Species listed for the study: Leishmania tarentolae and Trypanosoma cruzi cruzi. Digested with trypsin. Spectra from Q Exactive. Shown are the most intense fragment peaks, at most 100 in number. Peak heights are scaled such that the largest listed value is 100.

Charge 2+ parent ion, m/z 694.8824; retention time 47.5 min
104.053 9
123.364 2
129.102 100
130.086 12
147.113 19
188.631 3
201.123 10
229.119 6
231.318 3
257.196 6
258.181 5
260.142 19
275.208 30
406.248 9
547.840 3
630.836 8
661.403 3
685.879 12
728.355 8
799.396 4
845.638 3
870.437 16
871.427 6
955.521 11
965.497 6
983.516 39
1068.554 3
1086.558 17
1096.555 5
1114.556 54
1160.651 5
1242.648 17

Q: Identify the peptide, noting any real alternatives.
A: EVVERDAALMKK (99%)

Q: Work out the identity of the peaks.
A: 129.102 -> y1-18; 1114.556 -> b10; 983.516 -> b9; 275.208 -> y2; 147.113 -> y1; 260.142 -> internal MK; 1086.558 -> a10; 1242.648 -> b11; 870.437 -> b8; 685.879 -> precursor-18(2+); 130.086 -> y1-17; 955.521 -> a9; 201.123 -> a2; 406.248 -> y3; 104.053 -> imm. M; 728.355 -> b6; 257.196 -> y2-18; 229.119 -> b2; 965.497 -> b9-18; 1160.651 -> y10; 1096.555 -> b10-18; 258.181 -> y2-17; 799.396 -> b7; 661.403 -> y6

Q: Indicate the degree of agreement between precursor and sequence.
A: Expected m/z 694.8819; deviation +0.7 ppm.